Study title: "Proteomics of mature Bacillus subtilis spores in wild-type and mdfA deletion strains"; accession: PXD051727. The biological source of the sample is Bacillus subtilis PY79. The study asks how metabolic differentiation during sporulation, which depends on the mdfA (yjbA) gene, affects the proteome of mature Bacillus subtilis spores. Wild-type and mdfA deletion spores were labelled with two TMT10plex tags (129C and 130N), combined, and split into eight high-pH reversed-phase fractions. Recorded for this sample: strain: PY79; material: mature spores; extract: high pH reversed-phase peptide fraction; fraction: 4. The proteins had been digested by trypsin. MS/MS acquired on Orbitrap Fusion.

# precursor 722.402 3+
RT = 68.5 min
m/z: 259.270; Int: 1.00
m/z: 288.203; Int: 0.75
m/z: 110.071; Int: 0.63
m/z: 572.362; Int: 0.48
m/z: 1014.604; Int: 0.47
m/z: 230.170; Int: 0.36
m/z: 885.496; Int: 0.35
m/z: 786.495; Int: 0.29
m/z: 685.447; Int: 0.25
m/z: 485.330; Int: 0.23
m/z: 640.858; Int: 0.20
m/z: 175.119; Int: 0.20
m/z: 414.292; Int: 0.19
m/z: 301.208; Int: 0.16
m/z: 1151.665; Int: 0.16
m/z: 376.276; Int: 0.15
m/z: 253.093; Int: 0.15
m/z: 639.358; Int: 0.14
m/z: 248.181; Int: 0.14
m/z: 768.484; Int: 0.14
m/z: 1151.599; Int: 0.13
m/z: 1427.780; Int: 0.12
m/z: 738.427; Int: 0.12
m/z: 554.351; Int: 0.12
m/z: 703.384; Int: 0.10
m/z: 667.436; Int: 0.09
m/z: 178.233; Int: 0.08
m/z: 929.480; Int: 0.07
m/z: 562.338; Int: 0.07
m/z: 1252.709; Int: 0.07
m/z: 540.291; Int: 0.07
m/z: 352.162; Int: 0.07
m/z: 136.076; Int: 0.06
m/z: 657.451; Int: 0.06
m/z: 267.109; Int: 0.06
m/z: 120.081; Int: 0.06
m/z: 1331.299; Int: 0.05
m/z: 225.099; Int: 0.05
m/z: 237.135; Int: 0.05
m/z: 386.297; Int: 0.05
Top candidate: (tmt)-AIASITLDHEFVVHDIR [99%]
Share of listed intensity explained: 77%
Backbone bonds with an ion: 14 of 16
From protein: Putative septation protein SpoVG (spoVG, P28015)
Protein's organism: Bacillus subtilis
Measured neutral mass: 2164.184 Da
Residues whose order the peaks leave open: L7-D8, H14-D15
Labelled peaks:
m/z: 259.270; Int: 1.00 (n/a)
m/z: 288.203; Int: 0.75 (y_2)
m/z: 110.071; Int: 0.63 (H immonium)
m/z: 572.362; Int: 0.48 (b_4)
m/z: 1014.604; Int: 0.47 (b_8)
m/z: 230.170; Int: 0.36 (whole tag)
m/z: 885.496; Int: 0.35 (y_7)
m/z: 786.495; Int: 0.29 (b_6)
m/z: 685.447; Int: 0.25 (b_5)
m/z: 485.330; Int: 0.23 (b_3)
m/z: 640.858; Int: 0.20 (b_10++)
m/z: 175.119; Int: 0.20 (y_1)
m/z: 414.292; Int: 0.19 (b_2)
m/z: 301.208; Int: 0.16 (b_1)
m/z: 1151.665; Int: 0.16 (b_9)
m/z: 376.276; Int: 0.15 (n/a)
m/z: 253.093; Int: 0.15 (DH internal)
m/z: 639.358; Int: 0.14 (y_5)
m/z: 248.181; Int: 0.14 (n/a)
m/z: 768.484; Int: 0.14 (b_6-H2O)
m/z: 1151.599; Int: 0.13 (y_9)
m/z: 1427.780; Int: 0.12 (b_11)
m/z: 738.427; Int: 0.12 (y_6)
m/z: 554.351; Int: 0.12 (b_4-H2O)
m/z: 703.384; Int: 0.10 (n/a)
m/z: 667.436; Int: 0.09 (b_5-H2O)
m/z: 178.233; Int: 0.08 (n/a)
m/z: 929.480; Int: 0.07 (n/a)
m/z: 562.338; Int: 0.07 (n/a)
m/z: 1252.709; Int: 0.07 (n/a)
m/z: 540.291; Int: 0.07 (y_4)
m/z: 352.162; Int: 0.07 (VHD internal)
m/z: 136.076; Int: 0.06 (n/a)
m/z: 657.451; Int: 0.06 (a_5)
m/z: 267.109; Int: 0.06 (HE internal)
m/z: 120.081; Int: 0.06 (F immonium)
m/z: 1331.299; Int: 0.05 (n/a)
m/z: 225.099; Int: 0.05 (DH-CO internal)
m/z: 237.135; Int: 0.05 (VH internal)
m/z: 386.297; Int: 0.05 (a_2)